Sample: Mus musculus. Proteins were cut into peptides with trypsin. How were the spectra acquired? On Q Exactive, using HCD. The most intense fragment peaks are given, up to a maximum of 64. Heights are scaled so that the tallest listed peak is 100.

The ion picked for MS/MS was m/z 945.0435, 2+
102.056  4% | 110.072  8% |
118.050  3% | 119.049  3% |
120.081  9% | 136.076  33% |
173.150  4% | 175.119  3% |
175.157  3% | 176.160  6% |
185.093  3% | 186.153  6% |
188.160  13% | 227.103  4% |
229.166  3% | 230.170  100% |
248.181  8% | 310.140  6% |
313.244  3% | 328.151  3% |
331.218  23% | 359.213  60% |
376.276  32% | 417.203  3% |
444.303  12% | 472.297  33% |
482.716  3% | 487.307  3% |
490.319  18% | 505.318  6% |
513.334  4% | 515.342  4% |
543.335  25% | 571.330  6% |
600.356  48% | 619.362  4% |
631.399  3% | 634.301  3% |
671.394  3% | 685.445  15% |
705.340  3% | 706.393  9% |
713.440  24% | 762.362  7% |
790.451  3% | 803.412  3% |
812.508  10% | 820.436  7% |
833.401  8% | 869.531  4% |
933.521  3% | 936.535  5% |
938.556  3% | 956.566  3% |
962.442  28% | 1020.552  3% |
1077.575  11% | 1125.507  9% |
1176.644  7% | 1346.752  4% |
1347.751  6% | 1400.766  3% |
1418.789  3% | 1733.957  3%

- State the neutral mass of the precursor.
  1888.072 Da, which is the difference m/z − 1.00728 multiplied by 2.

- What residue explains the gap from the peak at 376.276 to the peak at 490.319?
  The residue matching the gap of 114.043 is asparagine (N), residue mass 114.043.

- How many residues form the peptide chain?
  It has 14 residues.

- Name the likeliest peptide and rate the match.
  (tmt)-ELAGIVGSLNSENK(tmt)
ID confidence: secure
Other candidates: none in contention

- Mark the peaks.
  {"102.06": "immonium E", "230.17": "whole tag", "331.22": "a1", "359.21": "b1", "376.28": "y1", "444.30": "a2", "472.30": "b2", "490.32": "y2", "515.34": "a3", "543.34": "b3", "600.36": "b4", "619.36": "y3", "685.45": "a5", "706.39": "y4", "713.44": "b5", "803.41": "y5-NH3", "812.51": "b6", "820.44": "y5", "869.53": "b7", "933.52": "y6", "936.54": "p-NH3^2+", "938.56": "b8-H2O", "956.57": "b8", "1020.55": "y7", "1077.58": "y8", "1176.64": "y9", "1346.75": "y11", "1347.75": "y11 isotope", "1400.77": "y12-NH3"}

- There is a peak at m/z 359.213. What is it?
  At m/z 359.213 the ion is b1, which denotes the first residue (E), charge 1+.

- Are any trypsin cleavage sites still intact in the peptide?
  Count: 0.